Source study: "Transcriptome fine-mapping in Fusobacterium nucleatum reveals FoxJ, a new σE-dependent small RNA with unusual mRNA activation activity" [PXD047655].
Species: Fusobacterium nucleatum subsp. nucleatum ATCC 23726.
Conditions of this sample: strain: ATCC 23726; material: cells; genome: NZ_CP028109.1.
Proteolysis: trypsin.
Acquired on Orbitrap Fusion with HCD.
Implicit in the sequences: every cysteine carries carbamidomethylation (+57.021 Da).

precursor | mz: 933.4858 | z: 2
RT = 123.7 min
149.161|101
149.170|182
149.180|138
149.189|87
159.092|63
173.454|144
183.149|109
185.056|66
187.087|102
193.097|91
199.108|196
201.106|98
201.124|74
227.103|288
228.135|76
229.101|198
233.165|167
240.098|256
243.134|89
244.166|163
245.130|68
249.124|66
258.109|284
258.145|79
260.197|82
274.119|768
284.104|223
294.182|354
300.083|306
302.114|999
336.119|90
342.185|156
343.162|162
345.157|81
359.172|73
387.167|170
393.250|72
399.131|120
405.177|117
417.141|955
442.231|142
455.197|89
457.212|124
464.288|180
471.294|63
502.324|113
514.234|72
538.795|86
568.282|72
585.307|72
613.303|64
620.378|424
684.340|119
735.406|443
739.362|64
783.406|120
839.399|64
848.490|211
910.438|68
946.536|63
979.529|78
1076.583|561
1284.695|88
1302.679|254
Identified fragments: 240.098 (b2-H2O), 258.109 (b2), 260.197 (y2), 387.167 (b3-H2O), 405.177 (b3), 502.324 (y4)
Candidate: EQFIADLEAM[Oxidation]TVLELK
ID confidence: 0.90
PTMs: oxidation on M10 | Molecular formula: C83H136N18O28S | Theoretical neutral mass: 1864.9492 Da | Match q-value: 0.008 | Order not shown by the fragments: E1-Q2, I4-V12, L13-E14, L15-K16